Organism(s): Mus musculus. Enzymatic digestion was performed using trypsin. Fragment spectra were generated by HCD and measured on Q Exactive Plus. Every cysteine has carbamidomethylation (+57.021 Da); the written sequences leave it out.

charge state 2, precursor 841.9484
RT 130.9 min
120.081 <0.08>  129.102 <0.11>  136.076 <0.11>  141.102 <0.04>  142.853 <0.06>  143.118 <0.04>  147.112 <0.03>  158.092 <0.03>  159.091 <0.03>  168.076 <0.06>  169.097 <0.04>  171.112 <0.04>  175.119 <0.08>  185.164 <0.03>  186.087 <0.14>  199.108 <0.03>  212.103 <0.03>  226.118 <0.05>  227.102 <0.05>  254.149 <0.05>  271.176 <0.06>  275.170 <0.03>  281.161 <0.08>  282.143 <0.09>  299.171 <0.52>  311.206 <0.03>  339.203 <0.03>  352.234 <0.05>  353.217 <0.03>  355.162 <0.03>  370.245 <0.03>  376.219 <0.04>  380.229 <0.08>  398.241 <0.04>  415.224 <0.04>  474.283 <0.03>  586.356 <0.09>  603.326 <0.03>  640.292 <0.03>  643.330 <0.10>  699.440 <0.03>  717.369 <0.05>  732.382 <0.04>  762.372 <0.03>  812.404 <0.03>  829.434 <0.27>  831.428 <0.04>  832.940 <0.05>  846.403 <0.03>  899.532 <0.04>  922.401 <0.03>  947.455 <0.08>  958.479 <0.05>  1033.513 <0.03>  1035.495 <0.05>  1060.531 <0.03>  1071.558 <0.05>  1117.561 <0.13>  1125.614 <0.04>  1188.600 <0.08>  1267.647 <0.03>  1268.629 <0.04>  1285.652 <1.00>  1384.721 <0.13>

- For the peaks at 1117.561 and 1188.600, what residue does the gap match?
  The spacing comes out at 71.039. That corresponds to alanine (A), residue mass 71.037.

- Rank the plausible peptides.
    QGIVPAGLTENELWR (99%)

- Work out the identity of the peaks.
    175.119 y1
  474.283 y3
  603.326 y4
  717.369 y5
  846.403 y6
  947.455 y7
  1117.561 y9
  1188.600 y10
  1285.652 y11
  643.330 y11++
  1384.721 y12
  186.087 b2
  299.171 b3
  398.241 b4
  1267.647 y11-H2O
  1268.629 y11-NH3
  168.076 b2-H2O
  281.161 b3-H2O
  282.143 b3-NH3
  380.229 b4-H2O
  158.092 a2
  271.176 a3
  370.245 a4
  832.940 precursor-H2O++
  141.102 int. PA-CO
  143.118 int. GI-CO
  169.097 int. PA
  171.112 int. GI
  226.118 int. PAG
  339.203 int. PAGL
  159.091 imm. W

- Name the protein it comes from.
  Sideroflexin-1 (Sfxn1, Q99JR1), residues 56 to 70.

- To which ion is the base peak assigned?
  Identity of m/z 1285.652: y11 - the last 11 residues (PAGLTENELWR), charge 1+.

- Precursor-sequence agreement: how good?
  The computed m/z is 841.9467; the error is therefore +2.1 ppm.

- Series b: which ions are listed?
  b2, b3 and b4.